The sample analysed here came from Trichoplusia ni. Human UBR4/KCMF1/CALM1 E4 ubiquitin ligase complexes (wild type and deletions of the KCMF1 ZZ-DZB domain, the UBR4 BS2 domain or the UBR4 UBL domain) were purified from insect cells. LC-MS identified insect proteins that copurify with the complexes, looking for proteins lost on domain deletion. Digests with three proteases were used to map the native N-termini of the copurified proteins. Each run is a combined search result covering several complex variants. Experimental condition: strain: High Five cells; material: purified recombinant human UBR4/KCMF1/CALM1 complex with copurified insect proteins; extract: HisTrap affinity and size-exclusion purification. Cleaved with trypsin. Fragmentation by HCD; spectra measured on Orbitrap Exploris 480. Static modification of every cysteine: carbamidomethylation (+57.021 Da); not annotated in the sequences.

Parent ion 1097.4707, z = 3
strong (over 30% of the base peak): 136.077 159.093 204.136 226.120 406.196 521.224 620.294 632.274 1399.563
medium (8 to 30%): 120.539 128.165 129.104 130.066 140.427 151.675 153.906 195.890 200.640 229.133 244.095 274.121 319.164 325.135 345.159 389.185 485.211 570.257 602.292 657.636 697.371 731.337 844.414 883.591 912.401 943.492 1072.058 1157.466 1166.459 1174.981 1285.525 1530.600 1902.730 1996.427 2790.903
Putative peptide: VSASWALDLPQYNEWMNEEDYEVDSN[Deamidated]GK
Reliability: strong
Modifications: deamidation on N26; Calculated mass: 3289.4034 Da; Share of listed intensity explained: 64%; Cleavages seen: 11 of 27; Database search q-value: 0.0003; Protein match: SWI/SNF complex subunit SMARCC2 (LOC113499562, A0A7E5W5W6); Precursor neutral mass: 3289.390 Da
Peaks accounted for:
| m/z | ion |
|---|---|
| 204.136 | y(2) |
| 319.164 | y(3) |
| 406.196 | y(4) |
| 521.224 | y(5) |
| 620.294 | y(6) |
| 912.401 | y(8) |
| 1285.525 | y(11) |
| 1399.563 | y(12) |
| 1530.600 | y(13) |
| 602.292 | b(6) |
| 943.492 | b(9) |
| 129.104 | y(1)-H2O |
| 697.371 | b(7)-H2O |
| 226.120 | internal PQ |
| 244.095 | internal NE |
| 274.121 | internal SW |
| 345.159 | internal ASW |
| 389.185 | internal PQY |
| 632.274 | internal PQYNE |
| 136.077 | Imm-Y |
| 159.093 | Imm-W |